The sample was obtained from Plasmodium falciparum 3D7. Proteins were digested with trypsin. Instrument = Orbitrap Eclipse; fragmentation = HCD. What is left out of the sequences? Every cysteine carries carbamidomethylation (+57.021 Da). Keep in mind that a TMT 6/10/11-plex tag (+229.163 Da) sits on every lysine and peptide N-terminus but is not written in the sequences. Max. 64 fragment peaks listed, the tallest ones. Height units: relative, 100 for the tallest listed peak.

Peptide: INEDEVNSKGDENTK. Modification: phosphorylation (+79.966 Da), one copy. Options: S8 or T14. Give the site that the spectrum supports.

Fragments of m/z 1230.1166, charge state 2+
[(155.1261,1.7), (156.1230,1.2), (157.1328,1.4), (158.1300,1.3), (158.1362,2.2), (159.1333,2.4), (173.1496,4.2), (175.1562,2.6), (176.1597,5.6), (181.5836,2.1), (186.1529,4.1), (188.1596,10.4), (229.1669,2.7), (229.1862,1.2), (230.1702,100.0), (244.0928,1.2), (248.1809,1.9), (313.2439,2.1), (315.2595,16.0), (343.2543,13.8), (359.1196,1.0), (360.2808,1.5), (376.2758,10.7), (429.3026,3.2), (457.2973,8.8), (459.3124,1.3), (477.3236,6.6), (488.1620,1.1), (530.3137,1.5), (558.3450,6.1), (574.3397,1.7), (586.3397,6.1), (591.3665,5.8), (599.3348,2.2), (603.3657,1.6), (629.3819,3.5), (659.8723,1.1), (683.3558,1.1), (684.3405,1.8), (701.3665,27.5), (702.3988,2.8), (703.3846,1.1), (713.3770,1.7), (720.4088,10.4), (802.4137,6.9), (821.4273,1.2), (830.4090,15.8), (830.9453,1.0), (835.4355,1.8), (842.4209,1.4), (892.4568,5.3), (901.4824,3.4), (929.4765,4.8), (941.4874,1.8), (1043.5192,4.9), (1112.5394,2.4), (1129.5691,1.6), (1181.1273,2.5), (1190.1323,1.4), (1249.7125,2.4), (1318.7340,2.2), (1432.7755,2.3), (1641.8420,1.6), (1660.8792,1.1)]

A fit to y2 at 477.3236, y3 at 591.3665 and y4 at 720.4088 is obtained with S8 and not with T14. It sits on S8: INEDEVNS[Phospho]KGDENTK.

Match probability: 99%
Labelled peaks: y1 (376.2758), y2 (477.3236), y3 (591.3665), y4 (720.4088), y5 (835.4355), y6 (892.4568), y7 (1249.7125), b1 (343.2543), b2 (457.2973), b3 (586.3397), b4 (701.3665), b5 (830.4090), b6 (929.4765), b7 (1043.5192), y2-H2O (459.3124), y3-NH3 (574.3397), y4-H2O (702.3988), y4-NH3 (703.3846), y8-H3PO4 (1318.7340), y8-H3PO4^2 (659.8723), y9-H3PO4 (1432.7755), y11-H3PO4 (1660.8792), y11-H3PO4^2 (830.9453), b4-H2O (683.3558), b4-NH3 (684.3405), b8-H3PO4 (1112.5394), b11-H3PO4 (1641.8420), b11-H3PO4^2 (821.4273), a1 (315.2595), a2 (429.3026), a3 (558.3450), a5 (802.4137), a6 (901.4824), prec-H3PO4^2 (1181.1273), internal NE (244.0928), internal NED (359.1196), internal NEDE (488.1620), internal KGD (530.3137), cleaved tag (230.1702)